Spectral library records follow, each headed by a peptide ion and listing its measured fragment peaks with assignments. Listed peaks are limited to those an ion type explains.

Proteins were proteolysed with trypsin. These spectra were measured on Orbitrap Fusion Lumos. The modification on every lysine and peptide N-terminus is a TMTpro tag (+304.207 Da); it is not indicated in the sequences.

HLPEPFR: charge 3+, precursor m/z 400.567
110.071	5	H immonium
175.118	13	y1
199.107	15	PE-CO internal
217.133	4	PF-CO internal
221.640	21	b1++
227.102	9	PE internal
245.128	4	PF internal
305.160	6	y2-NH3
305.214	11	whole tag
314.165	2	y5-H2O++
322.186	3	y2
323.170	11	y5++
391.229	1	b4++
402.212	19	y3-NH3
414.278	37	a1
419.239	78	y3
442.272	100	b1
527.360	5	a2
530.270	7	y4-H2O
548.281	14	y4
555.356	12	b2
627.324	1	y5-H2O
628.306	3	y5-NH3
645.333	72	y5
758.414	4	y6
Assignment confidence: very high, 99%